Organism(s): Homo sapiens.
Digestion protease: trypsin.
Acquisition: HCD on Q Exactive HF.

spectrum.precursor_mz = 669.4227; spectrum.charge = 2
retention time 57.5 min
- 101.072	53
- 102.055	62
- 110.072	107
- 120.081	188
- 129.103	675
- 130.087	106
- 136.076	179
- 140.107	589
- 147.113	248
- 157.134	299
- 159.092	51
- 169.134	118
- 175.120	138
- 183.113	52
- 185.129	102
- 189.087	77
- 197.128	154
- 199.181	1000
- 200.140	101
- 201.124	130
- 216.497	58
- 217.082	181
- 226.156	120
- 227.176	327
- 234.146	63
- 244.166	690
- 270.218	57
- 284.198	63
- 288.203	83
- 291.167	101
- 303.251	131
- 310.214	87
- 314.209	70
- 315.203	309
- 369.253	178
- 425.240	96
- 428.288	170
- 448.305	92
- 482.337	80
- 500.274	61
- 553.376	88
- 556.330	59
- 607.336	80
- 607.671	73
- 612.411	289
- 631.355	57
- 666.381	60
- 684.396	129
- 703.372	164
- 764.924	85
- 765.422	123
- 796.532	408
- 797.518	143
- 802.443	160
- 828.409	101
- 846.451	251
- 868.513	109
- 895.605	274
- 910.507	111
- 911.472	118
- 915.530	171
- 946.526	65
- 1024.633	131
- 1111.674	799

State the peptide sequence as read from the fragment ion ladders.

A neutral mass of 1336.831 Da follows from the precursor at m/z 669.4227 with charge 2+.

The y series goes from the C-terminus, and its starting value is water plus a proton (19.018):
y1 147.113: +128.095 = K
y2 244.166: +97.053 = P
y3 315.203: +71.037 = A
y4 428.288: +113.085 = L/I
y ion 612.411: +184.123 = a gap consistent with A + L/I
y ion 796.532: +184.121 = a gap consistent with A + L/I
y ion 895.605: +99.073 = V
y ion 1024.633: +129.028 = E
y ion 1111.674: +87.041 = S
Gap between the last y ion and the whole peptide (MH+): 226.16 = maybe L/I + L/I

b ladder as read from the N-terminus, with a proton (1.007) as the base:
b2 227.176: +226.169 = maybe L/I + L/I
b3 314.209: +87.033 = S

Combined: <gap 226.169>SEV<gap 184.121><gap 184.123>LAPK. These steps give only the mass of each gap. L = Leu or Ile.

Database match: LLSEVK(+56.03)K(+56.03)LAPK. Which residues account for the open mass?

LL weighs 226.168, for the gap of 226.169.
K(+56.03) weighs 184.121, for the gap of 184.121.
K(+56.03) weighs 184.121, for the gap of 184.123.
Peptide mass: 1336.833 Da (calculated).

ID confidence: strong, 90%
Fragment annotation:
- 147.113: y1
- 244.166: y2
- 315.203: y3
- 428.288: y4
- 612.411: y5
- 796.532: y6
- 895.605: y7
- 448.305: y7^2+
- 1024.633: y8
- 1111.674: y9
- 227.176: b2
- 314.209: b3
- 129.103: y1-H2O
- 130.087: y1-NH3
- 226.156: y2-H2O
- 425.240: b4-H2O
- 199.181: a2
- 157.134: int LA-CO
- 183.113: int LS-H2O
- 185.129: int LA
- 189.087: int SE-CO
- 201.124: int LS
- 217.082: int SE
- 284.198: int VK(+56.03)
- 369.253: int K(+56.03)K(+56.03)
- 482.337: int K(+56.03)K(+56.03)L
- 500.274: int SEVK(+56.03)
- 553.376: int K(+56.03)K(+56.03)LA
- 102.055: imm E